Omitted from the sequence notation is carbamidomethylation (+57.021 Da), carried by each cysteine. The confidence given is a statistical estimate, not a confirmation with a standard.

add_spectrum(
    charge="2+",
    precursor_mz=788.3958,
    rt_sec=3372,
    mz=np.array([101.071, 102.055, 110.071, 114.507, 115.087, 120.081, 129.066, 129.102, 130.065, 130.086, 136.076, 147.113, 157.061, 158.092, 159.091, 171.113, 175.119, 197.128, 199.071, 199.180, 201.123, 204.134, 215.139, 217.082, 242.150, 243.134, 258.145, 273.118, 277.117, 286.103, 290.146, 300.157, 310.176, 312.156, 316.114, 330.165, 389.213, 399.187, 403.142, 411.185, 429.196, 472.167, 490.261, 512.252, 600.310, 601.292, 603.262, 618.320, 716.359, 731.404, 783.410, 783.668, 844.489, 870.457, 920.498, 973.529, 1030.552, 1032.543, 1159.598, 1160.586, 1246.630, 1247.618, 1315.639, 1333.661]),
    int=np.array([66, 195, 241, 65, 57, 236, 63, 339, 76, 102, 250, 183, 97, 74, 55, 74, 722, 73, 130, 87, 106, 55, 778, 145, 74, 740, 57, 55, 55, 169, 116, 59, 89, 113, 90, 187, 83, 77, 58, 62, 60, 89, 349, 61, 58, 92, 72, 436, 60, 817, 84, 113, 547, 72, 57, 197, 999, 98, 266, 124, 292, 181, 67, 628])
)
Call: LESSEGEIIQTVDR, near certain
PTMs: none | Matched intensity: 71% | Bonds covered: 12 of 13 | Source protein: Protein SCAF11 (SCAF11, Q99590) | Location: 611-624 | Organism: Homo sapiens | Precursor neutral mass: 1574.777 Da | Residues whose order the peaks leave open: L1-E2
Peaks accounted for: {"1030.55": "y9", "731.40": "y6", "215.14": "a2", "243.13": "b2", "175.12": "y1", "1333.66": "y12", "844.49": "y7", "618.32": "y5", "490.26": "y4", "1246.63": "y11", "1159.60": "y10", "973.53": "y8", "102.06": "imm. E", "330.17": "b3", "217.08": "internal-ES", "199.07": "internal-ES-18", "290.15": "y2", "312.16": "b3-18", "201.12": "internal-TV", "601.29": "y5-17", "316.11": "internal-EGE", "389.21": "y3", "399.19": "b4-18", "242.15": "internal-IQ", "158.09": "y1-17", "603.26": "b6", "1315.64": "y12-18", "101.07": "imm. Q", "429.20": "internal-EGEI", "300.16": "internal-GEI", "600.31": "y5-18", "273.12": "y2-17"}

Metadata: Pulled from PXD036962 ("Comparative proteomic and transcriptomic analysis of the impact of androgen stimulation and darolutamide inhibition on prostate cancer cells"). The sample was sourced from Homo sapiens. The sample: strain: VCaP; material: prostate cancer cell line. The enzyme used for digestion was trypsin. Spectra were acquired by HCD fragmentation; the instrument was Q Exactive Plus.